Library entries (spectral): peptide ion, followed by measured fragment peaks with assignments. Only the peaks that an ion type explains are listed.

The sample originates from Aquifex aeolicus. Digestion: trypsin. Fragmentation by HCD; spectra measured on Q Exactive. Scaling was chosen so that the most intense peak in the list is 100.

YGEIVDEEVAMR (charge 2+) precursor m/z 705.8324
1. 171.113=28 internal-VA
2. 175.119=11 y_1
3. 187.070=7 internal-GE
4. 193.097=8 a_2
5. 215.139=8 internal-EI-CO
6. 221.092=41 b_2
7. 243.133=7 internal-EI
8. 300.155=11 internal-GEI
9. 322.140=7 a_3
10. 350.134=70 b_3
11. 377.196=11 y_3
12. 435.224=12 a_4
13. 463.219=14 b_4
14. 476.266=10 y_4
15. 605.309=13 y_5
16. 734.349=25 y_6
17. 849.375=80 y_7
18. 948.444=100 y_8
19. 1061.528=35 y_9
20. 1190.575=6 y_10
21. 1247.594=19 y_11
Assignment confidence: confident

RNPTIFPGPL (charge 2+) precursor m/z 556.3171
1. 155.082=12 internal-PG
2. 197.128=3 internal-TI-H2O
3. 215.139=3 internal-TI
4. 229.154=100 y_2
5. 252.134=4 internal-PGP
6. 271.151=4 b_2
7. 286.176=21 y_3
8. 302.150=2 internal-FPG
9. 365.217=3 y_4-H2O
10. 383.228=54 y_4
11. 433.239=2 b_8-H2O++
12. 469.252=4 b_4
13. 530.297=12 y_5
14. 554.340=13 a_5
15. 582.335=30 b_5
16. 701.409=48 a_6
17. 729.403=94 b_6
18. 855.482=11 a_8
19. 866.452=2 b_8-NH3
20. 883.477=58 b_8
Assignment confidence: confident

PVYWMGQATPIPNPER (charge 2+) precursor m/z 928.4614
1. 169.133=56 a_2
2. 175.119=19 y_1
3. 197.128=68 b_2
4. 322.154=14 internal-YW-CO
5. 350.149=18 internal-YW
6. 360.192=65 b_3
7. 401.215=20 y_3
8. 518.275=25 a_4
9. 546.271=36 b_4
10. 595.286=8 y_5-NH3
11. 612.310=80 y_5
12. 677.313=22 b_5
13. 822.447=93 y_7
14. 862.395=7 b_7
15. 923.494=47 y_8
16. 933.436=8 b_8
17. 994.531=45 y_9
18. 1122.585=18 y_10
19. 1179.612=100 y_11
20. 1310.651=68 y_12
21. 1496.737=44 y_13
22. 1659.797=29 y_14
Assignment confidence: confident

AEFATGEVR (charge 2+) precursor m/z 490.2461
1. 173.092=64 a_2
2. 175.119=29 y_1
3. 191.118=16 internal-FA-CO
4. 201.087=69 b_2
5. 219.113=12 internal-FA
6. 257.159=5 y_2-NH3
7. 274.187=25 y_2
8. 307.665=6 y_6-H2O++
9. 348.155=14 b_3
10. 381.200=13 y_7-H2O++
11. 460.249=27 y_4
12. 561.299=80 y_5
13. 614.326=13 y_6-H2O
14. 632.336=80 y_6
15. 761.386=7 y_7-H2O
16. 779.404=100 y_7
Assignment confidence: confident